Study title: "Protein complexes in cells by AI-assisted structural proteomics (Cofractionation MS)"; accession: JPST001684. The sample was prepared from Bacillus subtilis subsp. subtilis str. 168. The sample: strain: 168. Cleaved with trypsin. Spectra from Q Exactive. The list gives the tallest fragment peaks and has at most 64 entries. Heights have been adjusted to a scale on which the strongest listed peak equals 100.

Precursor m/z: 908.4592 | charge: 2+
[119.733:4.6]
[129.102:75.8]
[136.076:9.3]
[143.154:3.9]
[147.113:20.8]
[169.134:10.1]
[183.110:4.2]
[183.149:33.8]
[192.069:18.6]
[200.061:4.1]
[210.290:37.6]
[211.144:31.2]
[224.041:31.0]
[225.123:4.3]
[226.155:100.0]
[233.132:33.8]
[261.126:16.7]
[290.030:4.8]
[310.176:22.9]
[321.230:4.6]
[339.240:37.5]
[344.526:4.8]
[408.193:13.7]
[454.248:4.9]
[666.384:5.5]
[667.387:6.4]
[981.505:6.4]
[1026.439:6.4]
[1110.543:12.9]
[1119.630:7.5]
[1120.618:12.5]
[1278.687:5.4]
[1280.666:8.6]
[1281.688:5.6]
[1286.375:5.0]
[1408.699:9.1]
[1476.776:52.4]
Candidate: M[+15.9949]IFQGIEFTGERPFK, probability 90%
Calculated mass: 1814.9025 Da | Precursor mass error: +0.7 ppm | Explained intensity: 29% | Backbone bonds with an ion: 6 of 14 | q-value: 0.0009 | Source protein: Valine--tRNA ligase (valS, Q05873) | Location: 496-510 | Observed mass: 1814.904 Da | Order not fixed by the main ion series: M1-I2, G5-I6, F8-F14
Annotated peaks: {"129.102": "y1-H2O", "147.113": "y1", "233.132": "a2", "261.126": "b2", "408.193": "b3", "981.505": "y8", "1110.543": "y9", "1280.666": "y11", "1408.699": "y12"}